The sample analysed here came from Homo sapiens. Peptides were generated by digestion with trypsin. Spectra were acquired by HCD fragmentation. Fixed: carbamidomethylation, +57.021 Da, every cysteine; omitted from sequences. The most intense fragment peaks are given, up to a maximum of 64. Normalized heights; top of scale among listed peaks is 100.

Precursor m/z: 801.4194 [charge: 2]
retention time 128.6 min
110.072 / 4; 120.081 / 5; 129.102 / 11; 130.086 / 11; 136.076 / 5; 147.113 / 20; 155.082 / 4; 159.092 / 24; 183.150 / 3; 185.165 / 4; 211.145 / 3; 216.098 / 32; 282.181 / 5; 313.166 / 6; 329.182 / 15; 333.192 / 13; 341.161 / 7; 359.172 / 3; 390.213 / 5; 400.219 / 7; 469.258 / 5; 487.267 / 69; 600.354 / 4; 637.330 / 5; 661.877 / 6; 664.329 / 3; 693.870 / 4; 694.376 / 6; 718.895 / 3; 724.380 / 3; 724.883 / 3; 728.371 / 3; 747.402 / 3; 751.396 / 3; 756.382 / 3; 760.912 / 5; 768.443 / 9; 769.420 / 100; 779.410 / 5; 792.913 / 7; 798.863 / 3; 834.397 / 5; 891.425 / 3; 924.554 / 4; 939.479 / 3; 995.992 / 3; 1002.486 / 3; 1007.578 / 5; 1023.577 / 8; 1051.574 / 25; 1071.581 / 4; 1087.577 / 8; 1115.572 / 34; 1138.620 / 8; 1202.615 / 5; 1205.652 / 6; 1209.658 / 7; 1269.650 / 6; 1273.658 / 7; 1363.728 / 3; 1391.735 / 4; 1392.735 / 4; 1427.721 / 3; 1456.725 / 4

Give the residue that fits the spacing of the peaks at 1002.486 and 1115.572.
The spacing comes out at 113.086. That corresponds to leucine or isoleucine (L/I), residue mass 113.084.

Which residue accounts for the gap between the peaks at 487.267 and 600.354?
A gap of 113.087 fits leucine or isoleucine (L/I), residue mass 113.084.

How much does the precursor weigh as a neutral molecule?
Mass (neutral) 1600.824 Da, computed as (m/z − 1.00728) × 2.

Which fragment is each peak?
147.113 y(1)+; 333.192 y(2)+; 390.213 y(3)+; 487.267 y(4)+; 600.354 y(5)+; 768.443 y(7)+; 924.554 y(8)+; 1071.581 y(9)+; 1202.615 y(10)+; 1273.658 y(11)+; 637.330 y(11)++; 693.870 y(12)++; 216.098 b(2)+; 329.182 b(3)+; 400.219 b(4)+; 834.397 b(7)+; 1002.486 b(9)+; 1115.572 b(10)+; 1269.650 b(12)+; 728.371 b(13)++; 129.102 y(1)-H2O+; 130.086 y(1)-NH3+; 469.258 y(4)-H2O+; 1007.578 y(9)-CH4SO+; 1138.620 y(10)-CH4SO+; 1209.658 y(11)-CH4SO+; 661.877 y(12)-CH4SO++; 1051.574 b(10)-CH4SO+; 1205.652 b(12)-CH4SO+; 1391.735 b(13)-CH4SO+; 1087.577 a(10)+; 769.420 parent-CH4SO++; 792.913 parent-NH3++; 155.082 internal-PG; 183.150 internal-LP-CO; 211.145 internal-LP; 282.181 internal-PAL; 341.161 internal-PGW; 159.092 W immonium; 694.376 y(12)++ M+1; 1392.735 b(13)-CH4SO+ M+1

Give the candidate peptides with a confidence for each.
1. TNLAMM[Oxidation]RPALPGWK 0.90
2. TNLAM[Oxidation]MRPALPGWK 0.05

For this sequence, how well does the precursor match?
The deviation from the calculated m/z of 801.4182 is +1.5 ppm.

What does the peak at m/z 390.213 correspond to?
mz=390.213; ion=y(3)+; description=the last 3 residues (GWK), charge 1+

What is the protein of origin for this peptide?
Phosphoenolpyruvate carboxykinase [GTP], mitochondrial (PCK2, Q16822), residues 309 to 322.

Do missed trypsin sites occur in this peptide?
The peptide contains none.